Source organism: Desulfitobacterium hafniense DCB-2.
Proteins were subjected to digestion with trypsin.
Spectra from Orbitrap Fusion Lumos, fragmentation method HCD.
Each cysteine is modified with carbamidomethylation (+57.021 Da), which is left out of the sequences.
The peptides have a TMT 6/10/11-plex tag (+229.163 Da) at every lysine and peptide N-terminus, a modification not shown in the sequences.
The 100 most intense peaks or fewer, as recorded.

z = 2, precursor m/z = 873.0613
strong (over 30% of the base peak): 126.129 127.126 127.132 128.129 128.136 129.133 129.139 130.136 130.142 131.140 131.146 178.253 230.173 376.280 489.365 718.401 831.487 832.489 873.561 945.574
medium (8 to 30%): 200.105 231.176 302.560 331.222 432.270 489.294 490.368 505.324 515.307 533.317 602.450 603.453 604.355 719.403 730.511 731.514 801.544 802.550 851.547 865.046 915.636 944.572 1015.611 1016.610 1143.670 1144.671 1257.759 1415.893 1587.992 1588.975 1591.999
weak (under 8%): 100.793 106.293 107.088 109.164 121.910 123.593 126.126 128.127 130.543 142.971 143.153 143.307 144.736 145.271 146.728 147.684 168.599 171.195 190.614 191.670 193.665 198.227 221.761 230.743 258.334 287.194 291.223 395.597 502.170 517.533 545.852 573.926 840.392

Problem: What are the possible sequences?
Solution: TTTANLLAQILK - firm

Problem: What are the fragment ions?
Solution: 126.126 reporter ion, 126.129 reporter ion, 127.126 reporter ion, 127.132 reporter ion, 128.127 reporter ion, 128.129 reporter ion, 128.136 reporter ion, 129.133 reporter ion, 129.139 reporter ion, 130.136 reporter ion, 130.142 reporter ion, 131.140 reporter ion, 131.146 reporter ion, 200.105 internal AQ, 230.173 cleaved tag, 231.176 cleaved tag M+1, 331.222 b1+, 376.280 y1+, 432.270 b2+, 489.365 y2+, 490.368 y2+ M+1, 505.324 a3+, 515.307 b3-H2O+, 533.317 b3+, 602.450 y3+, 603.453 y3+ M+1, 604.355 b4+, 718.401 b5+, 719.403 b5+ M+1, 730.511 y4+, 731.514 y4+ M+1, 801.544 y5+, 831.487 b6+, 832.489 b6+ M+1, 944.572 b7+, 1015.611 b8+, 1143.670 b9+

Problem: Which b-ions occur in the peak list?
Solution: b1, b2, b3, b4, b5, b6, b7, b8 and b9.

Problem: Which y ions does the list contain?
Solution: y1, y2, y3, y4 and y5.